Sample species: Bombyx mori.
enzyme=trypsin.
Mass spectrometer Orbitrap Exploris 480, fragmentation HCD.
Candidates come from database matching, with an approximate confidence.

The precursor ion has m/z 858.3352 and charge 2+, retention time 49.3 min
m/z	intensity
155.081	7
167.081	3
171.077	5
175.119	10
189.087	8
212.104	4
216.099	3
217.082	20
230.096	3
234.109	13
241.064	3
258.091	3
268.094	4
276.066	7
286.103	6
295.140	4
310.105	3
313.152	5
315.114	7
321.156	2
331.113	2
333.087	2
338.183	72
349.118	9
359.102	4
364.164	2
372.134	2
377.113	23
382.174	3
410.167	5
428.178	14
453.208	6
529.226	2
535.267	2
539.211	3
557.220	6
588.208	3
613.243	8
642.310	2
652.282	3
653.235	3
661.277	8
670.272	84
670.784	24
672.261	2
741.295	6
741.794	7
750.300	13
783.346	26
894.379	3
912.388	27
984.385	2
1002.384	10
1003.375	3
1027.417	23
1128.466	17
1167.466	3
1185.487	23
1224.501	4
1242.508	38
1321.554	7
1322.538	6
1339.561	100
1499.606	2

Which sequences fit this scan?
TDC[Carbamidomethyl]PGGTDEIGC[Carbamidomethyl]DYR
Match confidence: 99%
Alternative assignments: nothing close

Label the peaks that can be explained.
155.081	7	internal PG
167.081	3	?
171.077	5	?
175.119	10	y1
189.087	8	a2
212.104	4	internal PGG
216.099	3	internal GGT
217.082	20	b2
230.096	3	internal C[Carbamidomethyl]P-CO
234.109	13	?
241.064	3	?
258.091	3	internal C[Carbamidomethyl]P
268.094	4	?
276.066	7	internal DC[Carbamidomethyl]
286.103	6	?
295.140	4	?
310.105	3	?
313.152	5	internal PGGT
315.114	7	internal C[Carbamidomethyl]PG
321.156	2	y2-NH3
331.113	2	?
333.087	2	internal GC[Carbamidomethyl]D
338.183	72	y2
349.118	9	a3
359.102	4	b3-H2O
364.164	2	?
372.134	2	internal C[Carbamidomethyl]PGG
377.113	23	b3
382.174	3	?
410.167	5	?
428.178	14	internal PGGTD
453.208	6	y3
529.226	2	?
535.267	2	?
539.211	3	?
557.220	6	internal PGGTDE
588.208	3	b6
613.243	8	y4
642.310	2	?
652.282	3	?
653.235	3	y5-NH3
661.277	8	y12-H2O 2+
670.272	84	?
670.784	24	?
672.261	2	?
741.295	6	y13-H2O 2+
741.794	7	y13-H2O 2+ isotope
750.300	13	y13 2+
783.346	26	y6
894.379	3	y7-H2O
912.388	27	y7
984.385	2	?
1002.384	10	?
1003.375	3	?
1027.417	23	y8
1128.466	17	y9
1167.466	3	y10-H2O
1185.487	23	y10
1224.501	4	y11-H2O
1242.508	38	y11
1321.554	7	y12-H2O
1322.538	6	y12-NH3
1339.561	100	y12
1499.606	2	?

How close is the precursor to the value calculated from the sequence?
The m/z should be 858.3354 in theory, so the error is -0.3 ppm.

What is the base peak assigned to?
That's y12 at m/z 1339.561, in other words the last 12 residues (PGGTDEIGCDYR), charge 1+.